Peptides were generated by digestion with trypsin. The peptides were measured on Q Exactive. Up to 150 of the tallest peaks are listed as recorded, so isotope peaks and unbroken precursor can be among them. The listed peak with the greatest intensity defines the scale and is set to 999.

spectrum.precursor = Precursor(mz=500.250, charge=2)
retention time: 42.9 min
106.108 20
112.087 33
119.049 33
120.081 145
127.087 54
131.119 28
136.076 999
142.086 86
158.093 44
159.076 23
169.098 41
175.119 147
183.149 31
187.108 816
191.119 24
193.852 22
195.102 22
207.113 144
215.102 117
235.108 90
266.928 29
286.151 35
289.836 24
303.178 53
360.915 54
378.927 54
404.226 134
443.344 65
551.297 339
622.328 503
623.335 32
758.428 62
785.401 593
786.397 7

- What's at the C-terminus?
  Arginine, written R.

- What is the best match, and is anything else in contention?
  {"DVYAFTGAR": "99%"}

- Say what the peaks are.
  y1 +R (175.119), y3 +GA (303.178), y4 +T (404.226), y5 +F (551.297), y6 +A (622.328), y7 +Y (785.401), b2 +DV (215.102), y1-NH3 (158.093), y3-NH3 (286.151), a2 (187.108), internal-TG (159.076), internal-YA-CO (207.113), internal-YA (235.108), Imm-R-NH3 (112.087), Imm-F (120.081), Imm-Y (136.076), y6 isotope (623.335), y7 isotope (786.397)

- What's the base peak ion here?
  The peak at m/z 136.076 is assigned to Imm-Y, which represents the immonium ion of tyrosine.

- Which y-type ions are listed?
  y1, y3, y4, y5, y6 and y7.

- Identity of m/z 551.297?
  The peak at m/z 551.297 is assigned to y5, which represents the last 5 residues (FTGAR), charge 1+.

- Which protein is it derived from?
  DNA-directed RNA polymerase subunit delta (HMPREF9195_01507, A0AA87NLR2, Treponema medium), residues 163 to 171.